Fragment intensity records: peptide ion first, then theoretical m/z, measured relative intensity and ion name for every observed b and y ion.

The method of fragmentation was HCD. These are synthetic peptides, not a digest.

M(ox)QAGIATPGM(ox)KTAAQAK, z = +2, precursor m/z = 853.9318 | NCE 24
218.150, 13 "y2";
276.101, 31 "b2";
346.208, 14 "y3";
347.138, 23 "b3";
404.160, 22 "b4";
517.244, 33 "b5";
588.281, 22 "b6";
689.329, 37 "b7";
1018.535, 100 "y10";
1119.583, 43 "y11";
1190.620, 56 "y12";
1360.725, 34 "y14";
1489.714, 16 "b15"

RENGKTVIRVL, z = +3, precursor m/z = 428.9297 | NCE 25
132.102, 33 "y1";
286.151, 10 "b2";
293.159, 11 "b5^2";
300.216, 8 "y5^2";
343.683, 38 "b6^2";
350.739, 9 "y6^2";
387.271, 14 "y3";
393.217, 19 "b7^2";
400.194, 14 "b3";
449.759, 6 "b8^2";
457.215, 36 "b4";
500.355, 94 "y4";
577.344, 4 "b10^2";
585.310, 99 "b5";
599.424, 80 "y5";
700.472, 100 "y6"

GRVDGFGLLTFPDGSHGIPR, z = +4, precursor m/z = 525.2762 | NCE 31
175.119, 2 "y1";
272.172, 8 "y2";
290.172, 3 "y5^2";
312.495, 2 "y9^3";
345.172, 1 "b7^2";
361.517, 3 "y10^3";
362.198, 9 "y7^2";
385.256, 1 "y3";
401.714, 2 "b8^2";
419.712, 4 "y8^2";
428.225, 4 "b4";
442.277, 8 "y4";
458.256, 1 "b9^2";
468.238, 100 "y9^2";
485.247, 3 "b5";
508.780, 2 "b10^2";
541.773, 29 "y10^2";
579.336, 5 "y5";
592.296, 16 "y11^2";
632.315, 5 "b6";
648.838, 9 "y12^2";
666.368, 2 "y6";
689.337, 38 "b7";
723.390, 6 "y7";
802.421, 36 "b8";
838.417, 5 "y8";
915.505, 4 "b9";
935.469, 23 "y9";
1016.552, 1 "b10";
1082.538, 1 "y10"

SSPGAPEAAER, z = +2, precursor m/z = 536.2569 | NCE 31
175.071, 3 "b2";
175.119, 1 "y1";
272.124, 1 "b3";
304.162, 1 "y2";
329.146, 1 "b4";
336.669, 7 "y6^2";
372.188, 3 "y7^2";
375.199, 1 "y3";
400.183, 3 "b5";
400.698, 1 "y8^2";
446.236, 3 "y4";
449.225, 100 "y9^2";
492.741, 1 "y10^2";
497.235, 1 "b6";
575.278, 2 "y5";
672.331, 42 "y6";
743.368, 5 "y7";
800.390, 12 "y8";
897.442, 7 "y9"

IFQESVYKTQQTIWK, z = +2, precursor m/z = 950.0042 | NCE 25
147.113, 9 "y1";
261.160, 12 "b2";
333.192, 100 "y2";
389.218, 25 "b3";
446.276, 12 "y3";
547.324, 10 "y4";
755.899, 13 "y12^2";
803.441, 10 "y6";
819.928, 80 "y13^2";
867.425, 16 "b7";
876.951, 10 "b14^2";
893.462, 49 "y14^2";
904.489, 37 "y7";
1032.584, 50 "y8";
1195.647, 83 "y9";
1294.715, 17 "y10";
1381.747, 43 "y11";
1510.790, 28 "y12";
1566.816, 57 "b13"

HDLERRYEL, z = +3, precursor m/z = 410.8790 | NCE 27
132.102, 8 "y1";
253.093, 10 "b2";
366.177, 1 "b3";
368.709, 19 "y5^2";
404.215, 3 "b6^2";
433.230, 8 "y6^2";
489.772, 30 "y7^2";
495.220, 4 "b4";
547.285, 100 "y8^2"

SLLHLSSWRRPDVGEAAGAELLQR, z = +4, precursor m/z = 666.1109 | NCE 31
175.119, 54 "y1";
201.123, 72 "b2";
303.178, 41 "y2";
416.262, 100 "y3";
451.266, 7 "b4";
483.597, 7 "b12^3";
529.346, 86 "y4";
535.627, 15 "b14^3";
578.641, 17 "b15^3";
602.320, 46 "b16^3";
625.999, 19 "b17^3";
645.006, 34 "b18^3";
658.388, 83 "y5";
668.685, 13 "b19^3";
700.031, 7 "y19^3";
711.699, 12 "b20^3";
724.891, 20 "b12^2";
729.425, 34 "y6";
737.726, 26 "y20^3";
783.412, 76 "y21^3";
786.447, 69 "y7";
821.107, 92 "y22^3";
857.484, 18 "y8";
867.458, 59 "b15^2";
902.976, 63 "b16^2";
924.494, 22 "b8";
938.495, 37 "b17^2";
967.006, 74 "b18^2";
1002.524, 47 "b19^2";
1067.045, 36 "b20^2"

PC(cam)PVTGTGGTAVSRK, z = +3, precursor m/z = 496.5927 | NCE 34
147.113, 8 "y1";
258.091, 84 "b2";
280.679, 10 "y5^2";
331.203, 10 "y6^2";
359.714, 8 "y7^2";
388.225, 14 "y8^2";
390.246, 26 "y3";
438.749, 7 "y9^2";
454.212, 17 "b4";
467.259, 9 "y10^2";
489.314, 38 "y4";
517.783, 24 "y11^2";
555.260, 10 "b5";
560.352, 39 "y5";
567.317, 7 "y12^2";
612.281, 10 "b6";
615.844, 100 "y13^2";
661.399, 11 "y6";
695.859, 12 "y14^2";
713.329, 3 "b7";
718.421, 13 "y7";
775.442, 33 "y8";
827.372, 4 "b9";
876.490, 6 "y9";
933.511, 18 "y10";
1034.559, 27 "y11"